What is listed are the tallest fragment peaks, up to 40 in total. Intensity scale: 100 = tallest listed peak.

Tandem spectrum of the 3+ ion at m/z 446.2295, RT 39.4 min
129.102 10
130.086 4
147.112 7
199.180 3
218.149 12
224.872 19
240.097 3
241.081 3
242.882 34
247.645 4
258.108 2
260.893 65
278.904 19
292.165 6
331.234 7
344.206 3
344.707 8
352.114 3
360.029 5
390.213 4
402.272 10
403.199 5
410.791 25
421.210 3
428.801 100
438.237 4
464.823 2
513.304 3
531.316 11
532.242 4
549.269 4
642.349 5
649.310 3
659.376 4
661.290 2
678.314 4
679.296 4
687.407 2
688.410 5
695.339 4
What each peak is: 147.112 -> y1; 218.149 -> y2; 331.234 -> y3; 402.272 -> y4; 531.316 -> y5; 659.376 -> y6; 292.165 -> b2; 421.210 -> b3; 549.269 -> b4; 678.314 -> b5; 129.102 -> y1-H2O; 130.086 -> y1-NH3; 513.304 -> y5-H2O; 642.349 -> y6-NH3; 403.199 -> b3-H2O; 532.242 -> b4-NH3; 661.290 -> b5-NH3
Top hit: KYEQEQEALAK
Conf.: secure, 99%
Competing matches: nothing close
Modified residues: none; Molecular formula: C58H93N15O21; Mass error: -0.3 ppm; Backbone bonds with an ion: 9 of 10; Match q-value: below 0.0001; Precursor neutral mass: 1335.667 Da

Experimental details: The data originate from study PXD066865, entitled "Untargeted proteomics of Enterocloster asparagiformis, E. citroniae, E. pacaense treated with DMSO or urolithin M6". Experimental condition: material: cell lysate; treatment: vehicle (DMSO); time: 4 h. The protease used was trypsin. The peptides were measured on Orbitrap Fusion.